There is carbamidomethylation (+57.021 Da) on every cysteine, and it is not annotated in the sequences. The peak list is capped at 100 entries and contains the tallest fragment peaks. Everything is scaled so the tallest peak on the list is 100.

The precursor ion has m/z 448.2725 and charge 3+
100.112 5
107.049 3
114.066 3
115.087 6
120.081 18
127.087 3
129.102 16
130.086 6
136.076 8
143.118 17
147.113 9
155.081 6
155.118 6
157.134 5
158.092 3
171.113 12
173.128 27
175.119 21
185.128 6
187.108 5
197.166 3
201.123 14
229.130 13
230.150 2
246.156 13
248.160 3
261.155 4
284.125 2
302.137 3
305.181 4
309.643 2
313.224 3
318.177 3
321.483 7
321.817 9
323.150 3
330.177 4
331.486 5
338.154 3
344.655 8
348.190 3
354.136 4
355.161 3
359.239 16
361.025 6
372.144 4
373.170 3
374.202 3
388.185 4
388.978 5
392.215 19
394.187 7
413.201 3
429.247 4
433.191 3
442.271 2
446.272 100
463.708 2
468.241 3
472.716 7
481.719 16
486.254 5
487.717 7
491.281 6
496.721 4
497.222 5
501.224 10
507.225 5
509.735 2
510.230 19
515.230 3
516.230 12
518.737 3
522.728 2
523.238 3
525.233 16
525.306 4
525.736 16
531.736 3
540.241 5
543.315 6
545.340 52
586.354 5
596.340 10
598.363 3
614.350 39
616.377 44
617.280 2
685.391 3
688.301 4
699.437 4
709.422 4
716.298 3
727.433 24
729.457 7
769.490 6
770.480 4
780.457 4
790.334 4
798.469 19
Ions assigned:
| m/z | ion |
|---|---|
| 175.12 | y1 +R |
| 246.16 | y2 +A |
| 359.24 | y3 +I |
| 446.27 | y4 +S |
| 545.34 | y5 +V |
| 616.38 | y6 +A |
| 729.46 | y7 +L |
| 313.22 | b3 +KLA |
| 543.32 | b5 +ET |
| 614.35 | b6 +A |
| 727.43 | b7 +L |
| 798.47 | b8 +A |
| 158.09 | y1-NH3 |
| 229.13 | y2-NH3 |
| 429.25 | y4-NH3 |
| 598.36 | y6-H2O |
| 525.31 | b5-H2O |
| 596.34 | b6-H2O |
| 709.42 | b7-H2O |
| 780.46 | b8-H2O |
| 586.35 | a6 |
| 699.44 | a7 |
| 770.48 | a8 |
| 143.12 | internal-AV-CO |
| 157.13 | internal-LA-CO |
| 171.11 | internal-AV |
| 173.13 | internal-SI-CO |
| 185.13 | internal-LA |
| 187.11 | internal-VS |
| 201.12 | internal-SI |
| 284.13 | internal-AET-H2O |
| 302.14 | internal-AET |
| 373.17 | internal-AETA |
Proposed peptide: KLAETALAVSIAR
Match confidence: 0.99
Modified residues: none
Monoisotopic mass: 1341.7980 Da
Precursor mass error: -1.7 ppm
Cleavages seen: 9 of 12
Precursor neutral mass: 1341.796 Da

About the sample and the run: Sample details: organism: Arabidopsis thaliana; strain: Columbia; material: native 2D gel piece of submerged culture medium; genotype: wild type; medium: B5 liquid medium with 1% sucrose; extract: in-gel Lys-C/trypsin digest; in-gel activity: highest active spot. Digestion was done with trypsin. Mass spectrometer: Q Exactive. Fragmentation method: HCD.